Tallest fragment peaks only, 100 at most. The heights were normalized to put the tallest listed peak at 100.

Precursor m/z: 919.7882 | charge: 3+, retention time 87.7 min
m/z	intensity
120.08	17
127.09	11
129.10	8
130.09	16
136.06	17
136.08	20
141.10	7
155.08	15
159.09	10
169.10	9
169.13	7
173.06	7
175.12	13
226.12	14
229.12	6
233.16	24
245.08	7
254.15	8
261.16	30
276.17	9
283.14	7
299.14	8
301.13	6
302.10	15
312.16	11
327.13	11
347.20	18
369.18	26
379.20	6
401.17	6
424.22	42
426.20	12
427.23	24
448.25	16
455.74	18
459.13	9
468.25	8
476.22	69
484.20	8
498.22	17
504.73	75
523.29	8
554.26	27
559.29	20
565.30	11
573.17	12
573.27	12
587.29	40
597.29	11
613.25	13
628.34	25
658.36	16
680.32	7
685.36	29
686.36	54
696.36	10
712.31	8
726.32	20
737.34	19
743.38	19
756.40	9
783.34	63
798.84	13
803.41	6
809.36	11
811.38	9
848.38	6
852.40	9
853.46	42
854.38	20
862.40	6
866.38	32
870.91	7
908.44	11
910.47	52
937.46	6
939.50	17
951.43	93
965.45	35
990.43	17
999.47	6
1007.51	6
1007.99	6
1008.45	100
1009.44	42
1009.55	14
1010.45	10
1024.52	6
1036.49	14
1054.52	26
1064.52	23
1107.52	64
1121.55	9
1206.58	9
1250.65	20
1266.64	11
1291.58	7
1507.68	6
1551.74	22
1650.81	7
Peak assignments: 175.12 y1 +R; 276.17 y2 +T; 347.20 y3 +A; 448.25 y4 +T; 726.32 y6 +PT(ph); 783.34 y7 +G; 854.38 y8 +A; 951.43 y9 +P; 476.22 y9++; 1008.45 y10 +G; 504.73 y10++; 1107.52 y11 +V; 554.26 y11++; 1206.58 y12 +V; 1507.68 y15 +GDE; 852.40 y17++ +PV; 1007.99 y20++ +PVD; 1036.49 y21++ +G; 261.16 b2 +FI; 424.22 b3 +Y; 587.29 b4 +Y; 686.36 b5 +V; 743.38 b6 +G; 939.50 b8 +PV; 1054.52 b9 +D; 1250.65 b11 +PV; 1551.74 b14 +GDE; 1650.81 b15 +V; 628.34 y6-H3PO4; 685.36 y7-H3PO4; 756.40 y8-H3PO4; 853.46 y9-H3PO4; 427.23 y9-H3PO4++; 910.47 y10-H3PO4; 990.43 y10-H2O; 455.74 y10-H3PO4++; 803.41 y17-H3PO4++; 999.47 y20-NH3++; 233.16 a2; 559.29 a4; 658.36 a5; 127.09 int. GP-CO; 141.10 int. PA-CO; 155.08 int. GP; 169.10 int. PA; 173.06 int. GD; 226.12 int. GPA; 229.12 int. EV; 245.08 int. DE; 254.15 int. VGP; 283.14 int. GPAG; 299.14 int. YY-CO; 302.10 int. GDE; 312.16 int. PVD; 327.13 int. YY; 369.18 int. GPVD; 401.17 int. VGDE; 426.20 int. YYV; 498.22 int. PVGDE; 565.30 int. PVDPVG; 597.29 int. PVGDEV; 120.08 imm(F); 136.08 imm(Y)
Proposed sequence: FIYYVGPVDPVGDEVVGPAGPT(ph)TATR, fairly confident
Modifications: phosphorylation on T22
Formula: C123H186N29O41P
Calculated monoisotopic mass: 2756.3099 Da
Protein's organism: Pseudomonas aeruginosa
Order not shown by the fragments: F1-I2, P7-V8, P10-V11, G12-E14, P21-T22

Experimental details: Source species: Pseudomonas aeruginosa PAO1. Recorded for this sample: strain: PAO1; genotype: overexpression of pfkA-pfkB-pfpC (KKP) from pHERD20T; treatment: L-arabinose induction; medium: LB with ampicillin. The proteins underwent trypsin digestion. The measurements used Q Exactive HF as the mass spectrometer and HCD for fragmentation.